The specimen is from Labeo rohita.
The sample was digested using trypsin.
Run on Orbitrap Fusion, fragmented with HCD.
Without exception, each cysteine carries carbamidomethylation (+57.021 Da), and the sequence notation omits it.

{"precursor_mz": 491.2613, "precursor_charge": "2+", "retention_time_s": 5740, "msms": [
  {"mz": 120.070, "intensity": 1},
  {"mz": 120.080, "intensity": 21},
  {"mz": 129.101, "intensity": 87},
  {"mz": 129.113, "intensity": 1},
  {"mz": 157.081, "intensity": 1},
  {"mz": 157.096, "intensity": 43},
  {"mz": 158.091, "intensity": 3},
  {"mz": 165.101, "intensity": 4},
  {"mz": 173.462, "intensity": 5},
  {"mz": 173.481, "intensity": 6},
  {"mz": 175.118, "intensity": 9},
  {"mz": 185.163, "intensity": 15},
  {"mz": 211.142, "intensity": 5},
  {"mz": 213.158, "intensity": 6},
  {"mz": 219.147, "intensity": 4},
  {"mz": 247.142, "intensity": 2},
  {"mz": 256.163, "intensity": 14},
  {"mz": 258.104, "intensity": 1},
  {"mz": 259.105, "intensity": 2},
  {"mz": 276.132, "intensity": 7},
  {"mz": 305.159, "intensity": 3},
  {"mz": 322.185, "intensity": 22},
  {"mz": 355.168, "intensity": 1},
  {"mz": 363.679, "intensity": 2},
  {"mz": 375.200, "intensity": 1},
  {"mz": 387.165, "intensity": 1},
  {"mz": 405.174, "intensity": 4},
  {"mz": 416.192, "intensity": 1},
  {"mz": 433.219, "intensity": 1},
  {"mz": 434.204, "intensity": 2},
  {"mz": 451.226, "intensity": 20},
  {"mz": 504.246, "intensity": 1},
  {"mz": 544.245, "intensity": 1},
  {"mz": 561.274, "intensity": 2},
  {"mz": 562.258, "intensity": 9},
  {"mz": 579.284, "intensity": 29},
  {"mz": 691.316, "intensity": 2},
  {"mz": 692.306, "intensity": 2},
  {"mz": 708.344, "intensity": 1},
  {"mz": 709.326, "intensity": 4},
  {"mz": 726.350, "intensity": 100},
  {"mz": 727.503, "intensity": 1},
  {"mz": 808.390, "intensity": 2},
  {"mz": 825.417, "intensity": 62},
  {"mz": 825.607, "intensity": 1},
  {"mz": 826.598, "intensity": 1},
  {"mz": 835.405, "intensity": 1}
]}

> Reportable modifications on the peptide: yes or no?
Yes. Modification entry: carbamylation on the N-terminus.

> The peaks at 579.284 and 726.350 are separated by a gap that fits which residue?
The peaks are 147.066 apart, matching phenylalanine (F) with residue mass 147.068.

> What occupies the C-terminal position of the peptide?
Arginine, R.

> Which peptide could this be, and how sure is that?
(+43.01)-IVFQEFR
Estimated confidence: 90%

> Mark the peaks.
175.118	y1
322.185	y2
451.226	y3
579.284	y4
726.350	y5
363.679	y5++
825.417	y6
157.096	b1
256.163	b2
158.091	y1-NH3
305.159	y2-NH3
433.219	y3-H2O
434.204	y3-NH3
561.274	y4-H2O
562.258	y4-NH3
708.344	y5-H2O
709.326	y5-NH3
355.168	y5-NH3++
808.390	y6-NH3
129.101	a1
219.147	int. VF-CO
247.142	int. VF
258.104	int. QE
276.132	int. FQ
375.200	int. VFQ
387.165	int. FQE-H2O
405.174	int. FQE
120.080	imm F
129.113	imm R

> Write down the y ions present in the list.
y1, y2, y3, y4, y5 and y6.

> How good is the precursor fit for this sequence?
Using the theoretical m/z of 491.2613, one obtains an error of +0.1 ppm.

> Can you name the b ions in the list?
b1 and b2.